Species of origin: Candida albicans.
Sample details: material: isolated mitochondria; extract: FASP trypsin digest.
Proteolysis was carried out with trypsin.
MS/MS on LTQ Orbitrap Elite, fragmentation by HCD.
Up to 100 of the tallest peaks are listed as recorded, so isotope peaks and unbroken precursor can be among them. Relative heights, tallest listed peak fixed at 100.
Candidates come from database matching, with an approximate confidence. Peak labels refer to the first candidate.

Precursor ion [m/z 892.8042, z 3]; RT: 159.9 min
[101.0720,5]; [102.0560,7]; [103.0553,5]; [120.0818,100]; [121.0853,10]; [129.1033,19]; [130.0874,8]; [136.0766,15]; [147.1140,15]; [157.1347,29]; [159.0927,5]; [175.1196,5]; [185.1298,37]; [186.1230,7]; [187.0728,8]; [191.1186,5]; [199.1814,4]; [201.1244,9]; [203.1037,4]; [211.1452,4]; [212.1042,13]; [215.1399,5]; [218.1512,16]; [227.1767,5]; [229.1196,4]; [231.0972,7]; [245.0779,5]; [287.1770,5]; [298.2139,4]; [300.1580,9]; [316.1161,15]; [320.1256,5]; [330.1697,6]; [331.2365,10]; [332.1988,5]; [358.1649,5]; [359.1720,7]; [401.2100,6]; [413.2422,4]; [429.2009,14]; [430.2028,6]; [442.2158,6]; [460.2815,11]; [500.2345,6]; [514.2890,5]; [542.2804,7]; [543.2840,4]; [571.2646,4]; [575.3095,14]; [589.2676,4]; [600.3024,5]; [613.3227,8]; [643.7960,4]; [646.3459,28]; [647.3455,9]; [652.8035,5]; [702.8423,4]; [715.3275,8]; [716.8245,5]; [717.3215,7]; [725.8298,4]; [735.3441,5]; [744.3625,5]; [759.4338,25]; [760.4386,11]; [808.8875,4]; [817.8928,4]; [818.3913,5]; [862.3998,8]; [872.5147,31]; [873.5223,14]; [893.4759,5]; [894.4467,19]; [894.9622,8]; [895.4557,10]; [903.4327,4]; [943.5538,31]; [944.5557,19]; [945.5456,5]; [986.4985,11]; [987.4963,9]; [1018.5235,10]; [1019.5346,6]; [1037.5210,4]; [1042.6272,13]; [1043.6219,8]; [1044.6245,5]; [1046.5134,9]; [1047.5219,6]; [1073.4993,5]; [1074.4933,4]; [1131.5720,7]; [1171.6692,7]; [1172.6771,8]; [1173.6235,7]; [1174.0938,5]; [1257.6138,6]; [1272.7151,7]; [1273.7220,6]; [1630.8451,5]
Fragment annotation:
- 147.1140: y1 +K
- 218.1512: y2 +A
- 331.2365: y3 +I
- 460.2815: y4 +E
- 575.3095: y5 +D
- 646.3459: y6 +A
- 759.4338: y7 +I
- 872.5147: y8 +L
- 943.5538: y9 +A
- 1042.6272: y10 +V
- 1171.6692: y11 +E
- 1272.7151: y12 +T
- 185.1298: b2 +LA
- 332.1988: b3 +F
- 1046.5134: b10
- 1257.6138: b12 +PN
- 702.8423: b13++ +F
- 817.8928: b15++ +TE
- 129.1033: y1-H2O
- 130.0874: y1-NH3
- 201.1244: y2-NH3
- 744.3625: b14-H2O++
- 808.8875: b15-H2O++
- 894.4467: b17-NH3++
- 157.1347: a2
- 1018.5235: a10
- 186.1230: int GK
- 187.0728: int AD
- 199.1814: int LI-CO
- 203.1037: int TE-CO
- 212.1042: int PN
- 227.1767: int LI
- 229.1196: int EV
- 231.0972: int TE
- 245.0779: int DE
- 298.2139: int ALI
- 300.1580: int EVA
- 316.1161: int ADE
- 320.1256: int FN[+0.9840]G
- 330.1697: int TEV
- 358.1649: int DEI
- 359.1720: int PNF
- 413.2422: int EVAL
- 429.2009: int IADE
- 589.2676: int PNFTE
- 102.0560: imm E
- 120.0818: imm F
- 121.0853: imm F isotope
- 430.2028: int IADE isotope
- 647.3455: y6 isotope
- 760.4386: y7 isotope
- 818.3913: b15++ isotope
- 873.5223: y8 isotope
- 944.5557: y9 isotope
- 1019.5346: a10 isotope
- 1043.6219: y10 isotope
- 1044.6245: y10 2nd isotope
- 1047.5219: b10 isotope
- 1172.6771: y11 isotope
- 1273.7220: y12 isotope
Putative peptide: LAFN[+0.9840]GVGKEEPNFTEVALIADEIAK
Probability correct: 90%
Modified residues: deamidation on N4
Molecular formula: C121H190N28O40
Intensity explained: 75%
Backbone bonds with an ion: 16 of 24
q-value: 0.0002
Residues whose order the peaks leave open: L1-A2, N4-E10, P11-N12